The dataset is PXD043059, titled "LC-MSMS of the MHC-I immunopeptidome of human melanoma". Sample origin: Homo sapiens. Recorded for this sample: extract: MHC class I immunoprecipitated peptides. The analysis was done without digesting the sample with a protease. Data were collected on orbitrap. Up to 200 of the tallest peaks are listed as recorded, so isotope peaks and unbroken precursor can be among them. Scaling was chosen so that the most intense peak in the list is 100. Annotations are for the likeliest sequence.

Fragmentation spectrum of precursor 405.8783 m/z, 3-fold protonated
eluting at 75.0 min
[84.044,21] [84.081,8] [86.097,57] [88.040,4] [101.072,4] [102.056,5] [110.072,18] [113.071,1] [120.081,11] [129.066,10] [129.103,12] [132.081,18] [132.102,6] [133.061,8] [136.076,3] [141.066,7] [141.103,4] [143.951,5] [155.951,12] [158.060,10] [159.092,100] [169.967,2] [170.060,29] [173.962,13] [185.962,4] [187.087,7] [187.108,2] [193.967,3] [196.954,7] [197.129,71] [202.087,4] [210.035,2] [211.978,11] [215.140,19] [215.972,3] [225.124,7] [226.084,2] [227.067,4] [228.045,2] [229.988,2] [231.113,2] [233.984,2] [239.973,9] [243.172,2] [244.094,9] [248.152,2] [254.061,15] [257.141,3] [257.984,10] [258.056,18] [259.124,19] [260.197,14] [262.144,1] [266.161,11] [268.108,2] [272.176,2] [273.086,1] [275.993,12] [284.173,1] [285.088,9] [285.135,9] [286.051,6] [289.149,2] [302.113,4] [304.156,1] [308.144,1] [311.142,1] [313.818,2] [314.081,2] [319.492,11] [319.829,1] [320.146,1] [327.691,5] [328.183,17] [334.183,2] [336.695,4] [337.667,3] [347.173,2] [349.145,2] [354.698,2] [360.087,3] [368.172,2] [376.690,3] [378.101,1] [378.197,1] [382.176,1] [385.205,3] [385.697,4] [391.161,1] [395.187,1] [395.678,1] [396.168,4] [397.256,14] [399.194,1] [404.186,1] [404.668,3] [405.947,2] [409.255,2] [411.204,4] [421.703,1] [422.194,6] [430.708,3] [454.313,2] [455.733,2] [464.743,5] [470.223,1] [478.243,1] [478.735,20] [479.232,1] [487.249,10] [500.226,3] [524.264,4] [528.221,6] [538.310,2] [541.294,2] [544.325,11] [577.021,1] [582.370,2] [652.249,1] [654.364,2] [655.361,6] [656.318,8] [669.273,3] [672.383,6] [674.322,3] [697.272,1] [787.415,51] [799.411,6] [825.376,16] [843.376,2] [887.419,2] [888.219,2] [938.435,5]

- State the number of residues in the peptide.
  Residue count: 9.

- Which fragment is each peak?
  132.102 y1 | 260.197 y2 | 397.256 y3 | 544.325 y4 | 672.383 y5 | 336.695 y5^2 | 787.415 y6 | 487.249 y7^2 | 243.172 y2-NH3 | 655.361 y5-NH3 | 328.183 y5-NH3^2 | 385.205 y6-H2O^2 | 385.697 y6-NH3^2 | 478.243 y7-H2O^2 | 478.735 y7-NH3^2 | 225.124 b2-H2O | 411.204 b3-H2O | 102.056 a1 | 215.140 a2 | 244.094 internal DQ | 257.141 internal FH-CO | 266.161 internal HK | 285.135 internal FH | 302.113 internal WD | 391.161 internal DQF | 528.221 internal DQFH | 84.044 E-H2O immonium | 84.081 K-NH3 immonium | 86.097 L/I immonium | 88.040 D immonium | 101.072 Q immonium | 110.072 H immonium | 120.081 F immonium | 159.092 W immonium

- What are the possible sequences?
  ELWDQFHKL
Probability: 99%

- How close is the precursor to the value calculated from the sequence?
  Computed m/z 405.8767, giving +3.8 ppm error.

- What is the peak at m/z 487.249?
  m/z 487.249: y7^2, the last 7 residues (WDQFHKL), charge 2+.

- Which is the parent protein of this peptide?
  T-box transcription factor TBX2 (TBX2, Q13207), residues 113 to 121.